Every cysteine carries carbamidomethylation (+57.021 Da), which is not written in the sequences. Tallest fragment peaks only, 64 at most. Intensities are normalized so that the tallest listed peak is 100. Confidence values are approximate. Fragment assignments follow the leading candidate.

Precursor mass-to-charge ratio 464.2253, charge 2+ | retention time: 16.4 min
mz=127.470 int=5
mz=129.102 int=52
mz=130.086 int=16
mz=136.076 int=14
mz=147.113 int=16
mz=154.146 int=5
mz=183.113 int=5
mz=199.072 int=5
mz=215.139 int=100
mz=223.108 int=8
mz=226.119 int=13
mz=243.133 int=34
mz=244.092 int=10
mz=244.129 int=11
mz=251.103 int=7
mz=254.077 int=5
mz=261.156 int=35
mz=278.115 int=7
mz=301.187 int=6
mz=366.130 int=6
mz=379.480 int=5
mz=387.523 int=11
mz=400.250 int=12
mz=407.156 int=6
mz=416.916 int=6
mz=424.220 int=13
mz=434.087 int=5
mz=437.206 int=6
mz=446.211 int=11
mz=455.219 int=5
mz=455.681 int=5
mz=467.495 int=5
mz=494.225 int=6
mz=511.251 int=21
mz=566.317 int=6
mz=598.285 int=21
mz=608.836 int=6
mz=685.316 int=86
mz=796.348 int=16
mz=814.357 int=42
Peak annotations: 129.102 is y1-H2O, 130.086 is y1-NH3, 136.076 is immonium Y, 147.113 is y1, 215.139 is a2, 223.108 is internal-SY-CO, 243.133 is b2, 244.129 is y2-NH3, 251.103 is internal-SY, 261.156 is y2, 278.115 is internal-YN, 424.220 is y3, 455.219 is precursor-H2O^2, 494.225 is y4-NH3, 511.251 is y4, 598.285 is y5, 685.316 is y6, 796.348 is y7-H2O, 814.357 is y7
Putative IDs:
#1 LESSSYNK	99%
Share of listed intensity explained: 78% | Cleavages seen: 7 of 7 | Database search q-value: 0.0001 | Precursor neutral mass: 926.436 Da | Residues whose order the peaks leave open: none

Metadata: Enzyme used for proteolysis: trypsin. Acquired on Orbitrap Exploris 480 with HCD.